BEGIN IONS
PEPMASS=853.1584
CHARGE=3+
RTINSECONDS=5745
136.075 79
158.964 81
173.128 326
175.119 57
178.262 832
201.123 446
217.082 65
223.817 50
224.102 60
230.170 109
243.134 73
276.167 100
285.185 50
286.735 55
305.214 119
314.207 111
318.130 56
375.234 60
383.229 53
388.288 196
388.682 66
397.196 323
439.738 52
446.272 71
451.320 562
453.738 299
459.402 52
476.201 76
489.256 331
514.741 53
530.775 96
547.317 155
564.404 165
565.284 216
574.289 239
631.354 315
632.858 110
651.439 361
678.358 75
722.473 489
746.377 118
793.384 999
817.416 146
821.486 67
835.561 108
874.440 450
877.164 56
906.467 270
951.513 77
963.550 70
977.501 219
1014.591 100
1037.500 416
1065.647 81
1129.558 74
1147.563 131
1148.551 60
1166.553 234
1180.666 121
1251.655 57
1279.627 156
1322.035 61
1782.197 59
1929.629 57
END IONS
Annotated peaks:
ion	m/z
y1 +K[+304.2071]	451.320
y2 +L	564.404
y3 +S	651.439
y4 +A	722.473
y5 +I	835.561
y7 +TE	1065.647
y8 +D	1180.666
y13 2+	1014.591
b2 +SI	201.123
b3 +I	314.207
b9 2+	632.858
b4-H2O	383.229
a2	173.128
internal SET	318.130
intact tag	305.214
Top hit: SIISETSNK[+304.2071]IDTEIASLK[+304.2071]
Assignment confidence: 0.99
Formula: C99[13C]14H195N23[15N]4O38
Precursor error: +1.0 ppm
Bonds covered: 11 of 17
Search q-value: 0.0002
Protein match: Coiled-coil domain-containing protein 90B, mitochondrial (Ccdc90b, Q8C3X2)
Location: 204-221
Taxon: Mus musculus
Measured neutral mass: 2556.453 Da

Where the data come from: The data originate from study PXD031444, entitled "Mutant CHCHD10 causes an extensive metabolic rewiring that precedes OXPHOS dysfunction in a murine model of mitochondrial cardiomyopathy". The specimen is from Mus musculus. The sample: material: heart. The proteins underwent trypsin digestion. The measurements used Orbitrap Fusion Lumos as the mass spectrometer and HCD for fragmentation.